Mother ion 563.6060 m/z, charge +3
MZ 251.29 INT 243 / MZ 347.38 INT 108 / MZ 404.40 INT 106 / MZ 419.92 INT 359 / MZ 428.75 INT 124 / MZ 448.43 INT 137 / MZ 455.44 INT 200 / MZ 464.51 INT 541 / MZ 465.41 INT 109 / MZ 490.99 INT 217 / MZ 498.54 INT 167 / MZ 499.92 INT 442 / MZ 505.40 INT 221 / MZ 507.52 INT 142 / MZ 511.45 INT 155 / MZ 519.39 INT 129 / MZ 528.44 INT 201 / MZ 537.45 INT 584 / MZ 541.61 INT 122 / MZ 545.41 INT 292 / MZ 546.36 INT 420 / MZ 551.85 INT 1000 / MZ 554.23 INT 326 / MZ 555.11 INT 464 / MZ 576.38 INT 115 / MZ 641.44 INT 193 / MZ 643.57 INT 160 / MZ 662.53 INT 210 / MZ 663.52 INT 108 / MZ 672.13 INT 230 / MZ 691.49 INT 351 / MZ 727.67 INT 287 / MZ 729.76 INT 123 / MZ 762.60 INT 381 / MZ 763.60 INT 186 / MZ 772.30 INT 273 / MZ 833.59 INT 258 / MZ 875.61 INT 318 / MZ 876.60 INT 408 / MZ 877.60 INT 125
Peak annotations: 404.40 y3 | 505.40 y4 | 576.38 y5 | 691.49 y6 | 762.60 y7 | 833.59 y8 | 528.44 b5 | 641.44 b6 | 428.75 b9++ | 464.51 b10++ | 499.92 b11++ | 643.57 b14++ | 672.13 y14-H2O++ | 419.92 b9-H2O++ | 455.44 b10-H2O++ | 490.99 b11-H2O++ | 727.67 b15-H2O++ | 763.60 y7 iso1
Best hit: EAQQALGSAAADATE[Carbamidomethyl]AK [tentative]; EAQQALGSAAAD[Carbamidomethyl]ATEAK [speculative]

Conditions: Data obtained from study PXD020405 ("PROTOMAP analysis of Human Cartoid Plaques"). Sampled organism(s): Homo sapiens. Conditions of this sample: material: carotid atherosclerotic plaque tissue; clinical group: carotid atherosclerosis; method: SDS-PAGE in-gel tryptic digest, label-free LC-MS/MS; fraction: gel band 1. The proteins had been digested by trypsin. Fragmented using CID. The fragment scans are low resolution (about ±0.5 m/z).